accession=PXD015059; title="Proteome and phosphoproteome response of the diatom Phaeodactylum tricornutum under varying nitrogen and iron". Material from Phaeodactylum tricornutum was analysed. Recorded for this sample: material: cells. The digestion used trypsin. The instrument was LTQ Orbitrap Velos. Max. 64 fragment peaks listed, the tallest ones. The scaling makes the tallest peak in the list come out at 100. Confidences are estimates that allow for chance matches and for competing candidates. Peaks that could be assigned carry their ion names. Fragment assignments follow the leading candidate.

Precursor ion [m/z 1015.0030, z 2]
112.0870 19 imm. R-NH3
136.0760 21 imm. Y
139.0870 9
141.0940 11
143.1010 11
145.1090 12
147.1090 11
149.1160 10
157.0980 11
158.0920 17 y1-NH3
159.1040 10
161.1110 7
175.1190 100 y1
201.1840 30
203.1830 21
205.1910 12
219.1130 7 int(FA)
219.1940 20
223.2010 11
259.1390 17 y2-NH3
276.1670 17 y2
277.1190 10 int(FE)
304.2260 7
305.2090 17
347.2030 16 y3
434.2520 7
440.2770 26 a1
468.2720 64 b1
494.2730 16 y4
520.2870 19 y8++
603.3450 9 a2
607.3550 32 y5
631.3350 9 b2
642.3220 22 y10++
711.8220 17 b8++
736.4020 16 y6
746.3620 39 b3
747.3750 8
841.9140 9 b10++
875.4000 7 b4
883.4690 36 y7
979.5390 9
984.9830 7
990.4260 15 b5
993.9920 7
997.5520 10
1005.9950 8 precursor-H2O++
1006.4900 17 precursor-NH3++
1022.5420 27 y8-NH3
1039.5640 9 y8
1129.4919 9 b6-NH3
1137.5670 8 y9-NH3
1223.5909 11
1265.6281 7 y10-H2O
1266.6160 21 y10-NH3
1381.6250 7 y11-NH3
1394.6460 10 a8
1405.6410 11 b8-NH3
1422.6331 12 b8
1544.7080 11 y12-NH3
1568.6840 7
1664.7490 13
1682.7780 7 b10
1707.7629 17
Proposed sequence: (+304.21)-YYDEDRFEIFATR
Match confidence: 99%
PTMs: an iTRAQ 8-plex tag on the N-terminus; Formula: C86[13C]7H133N22[15N]O28; Precursor mass error: +0.9 ppm; Explained intensity: 71%; Backbone bonds with an ion: 12 of 12; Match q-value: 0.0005; Organism: Phaeodactylum tricornutum; Measured neutral mass: 2027.991 Da